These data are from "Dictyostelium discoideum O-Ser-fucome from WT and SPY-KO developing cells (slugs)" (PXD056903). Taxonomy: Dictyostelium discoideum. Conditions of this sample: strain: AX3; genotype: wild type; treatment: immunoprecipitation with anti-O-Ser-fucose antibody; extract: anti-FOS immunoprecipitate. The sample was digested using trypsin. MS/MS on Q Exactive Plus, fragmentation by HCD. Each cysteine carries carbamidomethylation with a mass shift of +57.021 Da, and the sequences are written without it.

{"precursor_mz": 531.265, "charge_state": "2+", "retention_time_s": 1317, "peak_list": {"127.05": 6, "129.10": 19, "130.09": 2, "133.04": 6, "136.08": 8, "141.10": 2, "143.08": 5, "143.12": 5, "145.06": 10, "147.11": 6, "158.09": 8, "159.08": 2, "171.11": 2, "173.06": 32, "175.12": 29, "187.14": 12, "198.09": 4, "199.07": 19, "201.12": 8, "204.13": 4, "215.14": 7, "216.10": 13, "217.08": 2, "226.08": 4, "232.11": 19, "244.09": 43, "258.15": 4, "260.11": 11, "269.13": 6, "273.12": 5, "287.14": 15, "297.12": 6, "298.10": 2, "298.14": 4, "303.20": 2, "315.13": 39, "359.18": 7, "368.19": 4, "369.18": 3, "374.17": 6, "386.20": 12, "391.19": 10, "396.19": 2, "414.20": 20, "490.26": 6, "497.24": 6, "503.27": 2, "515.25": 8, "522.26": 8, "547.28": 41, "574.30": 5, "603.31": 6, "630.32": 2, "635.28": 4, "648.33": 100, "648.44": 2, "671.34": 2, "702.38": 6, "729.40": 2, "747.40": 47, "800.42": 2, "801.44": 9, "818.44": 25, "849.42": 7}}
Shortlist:
* N(deam)GAAVTGVTDR - firm, 99%
PTMs: deamidation on N1
Backbone bonds with an ion: 8 of 10
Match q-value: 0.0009
Species: Dictyostelium discoideum
Measured neutral mass: 1060.515 Da
Order taken from the database: N1-G2, T9-D10
Explained peaks: internal AA (143.08), internal AV-CO (143.12), a2 (145.06), y1-NH3 (158.09), internal TG (159.08), internal AV (171.11), b2 (173.06), y1 (175.12), internal TD-H2O (199.07), internal VT (201.12), a3 (216.10), internal TD (217.08), b3-H2O (226.08), b3 (244.09), internal VTG (258.15), y2-NH3 (273.12), a4 (287.14), b4-H2O (297.12), b4 (315.13), y3-NH3 (374.17), a5 (386.20), y3 (391.19), b5-H2O (396.19), b5 (414.20), y4 (490.26), b6-H2O (497.24), b6 (515.25), p-H2O^2 (522.26), y5 (547.28), y6-H2O (630.32), y6 (648.33), y7-H2O (729.40), y7 (747.40), y8-H2O (800.42), y8 (818.44)